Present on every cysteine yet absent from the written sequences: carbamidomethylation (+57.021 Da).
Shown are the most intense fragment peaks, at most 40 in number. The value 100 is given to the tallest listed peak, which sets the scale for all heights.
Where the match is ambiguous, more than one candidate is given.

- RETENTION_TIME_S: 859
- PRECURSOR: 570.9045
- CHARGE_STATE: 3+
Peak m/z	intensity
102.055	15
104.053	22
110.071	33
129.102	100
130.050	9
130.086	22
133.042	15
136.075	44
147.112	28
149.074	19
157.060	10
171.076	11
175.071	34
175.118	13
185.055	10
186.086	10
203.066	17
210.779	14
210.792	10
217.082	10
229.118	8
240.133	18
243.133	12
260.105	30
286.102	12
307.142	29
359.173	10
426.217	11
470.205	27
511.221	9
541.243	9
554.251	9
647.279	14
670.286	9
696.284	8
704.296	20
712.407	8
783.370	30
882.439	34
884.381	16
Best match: DSTNANSHEGEVYCK, probability 0.99
Modifications: only the fixed ones
Elemental formula: C68H103N21O29S
Error: -2.0 ppm
Intensity explained: 60%
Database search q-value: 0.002
Measured neutral mass: 1709.692 Da
Order not fixed by the main ion series: D1-S2, A5-S7, E9-V12
Fragment assignments: y1-H2O 129.102, immonium Y 136.075, a2 175.071, immonium H 110.071, y2 307.142, y1 147.112, y3 470.205, y1-NH3 130.086, y12^2 704.296, b2 203.066, y7 884.381, immonium E 102.055, immonium C(cam) 133.042, y11^2 647.279, b3-H2O 286.102, int. NA 186.086, b2-H2O 185.055, y8^2 511.221, int. EV 229.118

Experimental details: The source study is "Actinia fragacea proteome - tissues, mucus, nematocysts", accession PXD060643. The sample comes from Actinia fragacea. Recorded for this sample: extract: SDT buffer protein extract, trypsin digest. Proteolysis was carried out with trypsin. MS2 spectra: HCD, acquired on Q Exactive HF.